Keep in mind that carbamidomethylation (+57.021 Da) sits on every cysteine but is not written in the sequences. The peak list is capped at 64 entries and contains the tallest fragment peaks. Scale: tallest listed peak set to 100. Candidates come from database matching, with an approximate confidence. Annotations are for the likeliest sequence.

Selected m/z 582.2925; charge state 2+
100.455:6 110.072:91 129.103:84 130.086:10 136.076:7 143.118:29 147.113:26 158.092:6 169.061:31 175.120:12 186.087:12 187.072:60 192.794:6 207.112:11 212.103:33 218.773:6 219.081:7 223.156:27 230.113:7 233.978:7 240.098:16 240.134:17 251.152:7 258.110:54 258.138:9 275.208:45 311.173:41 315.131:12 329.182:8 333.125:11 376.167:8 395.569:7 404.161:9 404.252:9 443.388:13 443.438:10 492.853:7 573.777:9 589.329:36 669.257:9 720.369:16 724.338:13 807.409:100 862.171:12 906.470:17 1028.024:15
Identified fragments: [(129.103, "y1-H2O"), (130.086, "y1-NH3"), (147.113, "y1"), (158.092, "int NA-CO"), (169.061, "b2-H2O"), (186.087, "int NA"), (187.072, "b2"), (219.081, "int SM"), (230.113, "a3"), (240.098, "b3-H2O"), (258.110, "b3"), (275.208, "y2"), (311.173, "int AEK-H2O"), (315.131, "int NAE"), (329.182, "int AEK"), (333.125, "int SMN"), (404.161, "int SMNA"), (404.252, "y3"), (573.777, "precursor-NH3++"), (589.329, "y5"), (720.369, "y6"), (807.409, "y7"), (906.470, "y8")]
Call: EGAVSMNAEKK (prob. 99%)
PTMs: none
Molecular formula: C47H82N14O18S
Bond coverage: 8 of 10
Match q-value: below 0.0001
Protein match: phenylalanine--tRNA ligase (pheS, A0A0B7GVG9)

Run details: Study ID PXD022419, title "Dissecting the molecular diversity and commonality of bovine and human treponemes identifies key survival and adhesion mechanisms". Sample details: material: cell pellet. Proteins were cut into peptides with trypsin. Tandem mass spectra were obtained on Q Exactive.